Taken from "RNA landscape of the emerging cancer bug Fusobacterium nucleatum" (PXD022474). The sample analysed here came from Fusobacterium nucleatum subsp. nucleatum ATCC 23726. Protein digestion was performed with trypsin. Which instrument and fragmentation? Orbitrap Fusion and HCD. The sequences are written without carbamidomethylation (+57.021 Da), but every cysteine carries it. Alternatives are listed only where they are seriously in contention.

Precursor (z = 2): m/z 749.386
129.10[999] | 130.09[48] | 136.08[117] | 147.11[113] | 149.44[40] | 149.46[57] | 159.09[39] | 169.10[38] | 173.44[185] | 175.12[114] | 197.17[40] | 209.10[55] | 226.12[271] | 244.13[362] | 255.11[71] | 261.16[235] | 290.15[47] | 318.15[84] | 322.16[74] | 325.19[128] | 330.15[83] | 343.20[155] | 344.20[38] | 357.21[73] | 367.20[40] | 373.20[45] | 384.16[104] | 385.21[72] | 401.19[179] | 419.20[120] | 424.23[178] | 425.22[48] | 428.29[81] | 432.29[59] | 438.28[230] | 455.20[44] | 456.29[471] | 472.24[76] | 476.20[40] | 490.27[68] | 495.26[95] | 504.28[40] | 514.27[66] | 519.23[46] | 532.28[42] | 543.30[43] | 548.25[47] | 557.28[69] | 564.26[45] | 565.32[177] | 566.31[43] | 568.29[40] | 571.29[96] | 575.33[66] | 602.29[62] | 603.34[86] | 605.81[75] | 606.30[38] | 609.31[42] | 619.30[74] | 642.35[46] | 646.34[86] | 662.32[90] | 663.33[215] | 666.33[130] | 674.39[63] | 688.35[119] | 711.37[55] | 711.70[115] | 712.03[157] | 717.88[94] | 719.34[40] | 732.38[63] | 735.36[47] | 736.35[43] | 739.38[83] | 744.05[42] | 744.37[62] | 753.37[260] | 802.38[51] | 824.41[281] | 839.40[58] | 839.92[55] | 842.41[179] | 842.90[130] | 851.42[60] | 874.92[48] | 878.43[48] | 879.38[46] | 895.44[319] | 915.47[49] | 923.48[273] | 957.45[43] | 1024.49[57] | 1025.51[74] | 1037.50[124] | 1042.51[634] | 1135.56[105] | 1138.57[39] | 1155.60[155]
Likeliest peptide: VDKIFAASGNAYNK
P(correct): 0.99
Competing matches: none in contention
Modifications: none
Theoretical neutral mass: 1496.7623 Da
Bond coverage: 12 of 13
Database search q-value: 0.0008
Neutral mass: 1496.757 Da
Order not shown by the fragments: V1-D2
Peak assignments: y1-H2O (129.10) | y1-NH3 (130.09) | Y immonium (136.08) | y1 (147.11) | y2-NH3 (244.13) | y2 (261.16) | int(FAA) (290.15) | b3-H2O (325.19) | int(ASGN) (330.15) | b3 (343.20) | y3 (424.23) | a4 (428.29) | b4-H2O (438.28) | b4 (456.29) | y4 (495.26) | y5 (609.31) | y12^2+ (642.35) | y6 (666.33) | b6 (674.39) | y7-H2O (735.36) | y7 (753.37) | y8 (824.41) | y9-NH3 (878.43) | y9 (895.44) | y10-H2O (1024.49) | y10 (1042.51) | y11-NH3 (1138.57) | y11 (1155.60)